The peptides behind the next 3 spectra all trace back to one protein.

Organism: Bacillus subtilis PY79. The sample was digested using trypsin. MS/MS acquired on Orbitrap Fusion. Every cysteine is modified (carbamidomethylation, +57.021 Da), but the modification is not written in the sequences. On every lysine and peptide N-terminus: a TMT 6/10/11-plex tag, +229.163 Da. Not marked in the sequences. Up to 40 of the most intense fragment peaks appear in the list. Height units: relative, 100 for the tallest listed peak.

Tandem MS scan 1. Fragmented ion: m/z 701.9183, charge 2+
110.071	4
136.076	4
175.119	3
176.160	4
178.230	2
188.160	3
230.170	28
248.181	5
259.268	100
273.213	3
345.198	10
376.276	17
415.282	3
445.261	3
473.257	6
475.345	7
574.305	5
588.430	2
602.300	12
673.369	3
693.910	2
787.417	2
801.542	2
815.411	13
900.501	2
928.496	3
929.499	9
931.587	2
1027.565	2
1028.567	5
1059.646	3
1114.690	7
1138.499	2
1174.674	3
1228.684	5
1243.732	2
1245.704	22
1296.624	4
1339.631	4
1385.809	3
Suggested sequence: DQEVNIVK [99%]
Ions assigned:
110.071	4	none
136.076	4	none
175.119	3	none
176.160	4	none
178.230	2	none
188.160	3	none
230.170	28	cleaved tag
248.181	5	none
259.268	100	none
273.213	3	none
345.198	10	b1
376.276	17	y1
415.282	3	none
445.261	3	a2
473.257	6	b2
475.345	7	y2
574.305	5	a3
588.430	2	y3
602.300	12	b3
673.369	3	none
693.910	2	none
787.417	2	a5
801.542	2	y5
815.411	13	b5
900.501	2	a6
928.496	3	b6
929.499	9	none
931.587	2	none
1027.565	2	b7
1028.567	5	none
1059.646	3	none
1114.690	7	none
1138.499	2	none
1174.674	3	none
1228.684	5	none
1243.732	2	none
1245.704	22	none
1296.624	4	none
1339.631	4	none
1385.809	3	none

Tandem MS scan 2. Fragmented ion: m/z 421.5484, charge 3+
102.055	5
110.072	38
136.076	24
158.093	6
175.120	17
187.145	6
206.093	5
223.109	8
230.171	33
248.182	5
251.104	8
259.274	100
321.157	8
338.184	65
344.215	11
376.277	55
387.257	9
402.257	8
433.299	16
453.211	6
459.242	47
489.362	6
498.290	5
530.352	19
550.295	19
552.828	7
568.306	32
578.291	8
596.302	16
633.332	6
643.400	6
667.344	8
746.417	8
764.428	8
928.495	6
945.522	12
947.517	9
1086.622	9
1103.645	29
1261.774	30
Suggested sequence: NDHTIDYR [99%]
Ions assigned:
102.055	5	none
110.072	38	H immonium
136.076	24	Y immonium
158.093	6	y1-NH3
175.120	17	y1
187.145	6	none
206.093	5	none
223.109	8	none
230.171	33	cleaved tag
248.182	5	none
251.104	8	none
259.274	100	none
321.157	8	y2-NH3
338.184	65	y2
344.215	11	b1
376.277	55	none
387.257	9	none
402.257	8	none
433.299	16	none
453.211	6	y3
459.242	47	b2
489.362	6	none
498.290	5	none
530.352	19	none
550.295	19	none
552.828	7	none
568.306	32	a3
578.291	8	b3-H2O
596.302	16	b3
633.332	6	none
643.400	6	none
667.344	8	y5
746.417	8	none
764.428	8	none
928.495	6	none
945.522	12	none
947.517	9	none
1086.622	9	none
1103.645	29	none
1261.774	30	none

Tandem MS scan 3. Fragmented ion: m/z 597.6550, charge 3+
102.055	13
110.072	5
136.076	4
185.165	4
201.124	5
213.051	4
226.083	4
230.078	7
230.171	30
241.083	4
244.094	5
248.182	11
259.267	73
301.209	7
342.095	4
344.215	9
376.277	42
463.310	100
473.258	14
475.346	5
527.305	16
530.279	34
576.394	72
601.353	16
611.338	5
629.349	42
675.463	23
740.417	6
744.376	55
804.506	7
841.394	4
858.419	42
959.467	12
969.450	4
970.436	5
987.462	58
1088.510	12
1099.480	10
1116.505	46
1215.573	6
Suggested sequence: NEGVDNEEVISK [99%]
Ions assigned:
102.055	13	E immonium
110.072	5	none
136.076	4	none
185.165	4	none
201.124	5	IS internal
213.051	4	none
226.083	4	NE-H2O internal
230.078	7	DN internal
230.171	30	cleaved tag
241.083	4	none
244.094	5	NE internal
248.182	11	none
259.267	73	none
301.209	7	none
342.095	4	none
344.215	9	b1
376.277	42	y1
463.310	100	y2
473.258	14	b2
475.346	5	none
527.305	16	none
530.279	34	b3
576.394	72	y3
601.353	16	a4
611.338	5	b4-H2O
629.349	42	b4
675.463	23	y4
740.417	6	none
744.376	55	b5
804.506	7	y5
841.394	4	b6-NH3
858.419	42	b6
959.467	12	a7
969.450	4	b7-H2O
970.436	5	b7-NH3
987.462	58	b7
1088.510	12	a8
1099.480	10	b8-NH3
1116.505	46	b8
1215.573	6	b9

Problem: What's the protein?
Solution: Phenolic acid decarboxylase PadC (padC, O07006).

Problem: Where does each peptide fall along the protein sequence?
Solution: NDHTIDYR (25-32), DQEVNIVK (45-52), NEGVDNEEVISK (135-146).

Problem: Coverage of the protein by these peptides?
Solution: 28 out of 161 residues (17%).